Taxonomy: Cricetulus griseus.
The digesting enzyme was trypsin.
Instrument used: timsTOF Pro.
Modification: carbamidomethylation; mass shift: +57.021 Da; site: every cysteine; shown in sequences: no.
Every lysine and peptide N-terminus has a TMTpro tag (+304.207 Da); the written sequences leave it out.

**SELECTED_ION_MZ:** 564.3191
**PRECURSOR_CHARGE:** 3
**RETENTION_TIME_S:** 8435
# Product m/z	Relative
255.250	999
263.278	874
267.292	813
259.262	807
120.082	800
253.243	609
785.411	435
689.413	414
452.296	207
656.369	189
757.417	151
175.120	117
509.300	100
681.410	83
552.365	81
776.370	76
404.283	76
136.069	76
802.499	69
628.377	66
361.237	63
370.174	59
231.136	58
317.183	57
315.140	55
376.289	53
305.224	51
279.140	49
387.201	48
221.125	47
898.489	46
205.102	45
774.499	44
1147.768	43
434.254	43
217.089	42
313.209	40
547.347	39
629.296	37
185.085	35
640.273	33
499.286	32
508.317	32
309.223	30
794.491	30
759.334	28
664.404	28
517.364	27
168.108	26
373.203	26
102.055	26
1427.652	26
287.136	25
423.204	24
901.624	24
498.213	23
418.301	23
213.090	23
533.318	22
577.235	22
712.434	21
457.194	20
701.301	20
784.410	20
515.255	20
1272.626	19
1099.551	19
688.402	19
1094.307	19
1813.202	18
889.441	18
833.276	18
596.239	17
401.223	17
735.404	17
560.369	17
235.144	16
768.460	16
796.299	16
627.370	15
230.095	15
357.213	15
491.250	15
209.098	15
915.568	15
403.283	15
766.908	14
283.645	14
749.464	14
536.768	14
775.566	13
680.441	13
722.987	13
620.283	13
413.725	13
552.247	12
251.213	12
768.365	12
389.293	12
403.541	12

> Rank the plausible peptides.
1. VLGDLIFNQPDR	0.99

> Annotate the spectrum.
120.082  imm(F)
689.413  b4
175.120  y1
776.370  y6
404.283  b1
802.499  b5
370.174  y3-NH3
376.289  a1
387.201  y3
774.499  a5
629.296  y5
759.334  y6-NH3
517.364  b2
515.255  y4
1099.551  y9-H2O
889.441  y7
915.568  b6
Probably mixed in: FGFEIIETK (3+), giving b2 509.300, y2 552.365, b3 656.369, y3 681.410, b4 785.411, y4 794.491